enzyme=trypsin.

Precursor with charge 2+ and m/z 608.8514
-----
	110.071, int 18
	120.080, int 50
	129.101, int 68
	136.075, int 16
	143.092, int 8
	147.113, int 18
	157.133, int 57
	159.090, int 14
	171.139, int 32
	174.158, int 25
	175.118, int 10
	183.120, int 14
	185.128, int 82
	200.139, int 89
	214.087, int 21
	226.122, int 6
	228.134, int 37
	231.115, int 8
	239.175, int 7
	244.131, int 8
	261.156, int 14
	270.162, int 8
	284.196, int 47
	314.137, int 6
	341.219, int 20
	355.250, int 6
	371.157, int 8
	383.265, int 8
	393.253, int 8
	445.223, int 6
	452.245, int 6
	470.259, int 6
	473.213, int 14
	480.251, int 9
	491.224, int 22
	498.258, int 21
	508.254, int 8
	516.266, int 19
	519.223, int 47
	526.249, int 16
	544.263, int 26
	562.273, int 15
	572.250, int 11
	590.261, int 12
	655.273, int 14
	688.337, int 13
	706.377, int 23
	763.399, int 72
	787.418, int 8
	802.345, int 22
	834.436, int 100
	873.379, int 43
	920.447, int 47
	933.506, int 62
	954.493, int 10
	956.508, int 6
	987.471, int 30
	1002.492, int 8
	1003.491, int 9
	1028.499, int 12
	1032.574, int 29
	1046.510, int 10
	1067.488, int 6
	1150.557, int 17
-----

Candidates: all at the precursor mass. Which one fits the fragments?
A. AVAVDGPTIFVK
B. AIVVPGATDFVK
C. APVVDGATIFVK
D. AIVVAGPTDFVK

Answer: D

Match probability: 99%
Peak annotations: 147.113 -> y1, 393.253 -> y3, 706.377 -> y6, 763.399 -> y7, 834.436 -> y8, 933.506 -> y9, 1032.574 -> y10, 185.128 -> b2, 284.196 -> b3, 383.265 -> b4, 129.101 -> y1-H2O, 157.133 -> a2, 228.134 -> internal VAG, 314.137 -> internal PTD, 371.157 -> internal GPTD, 120.080 -> immonium F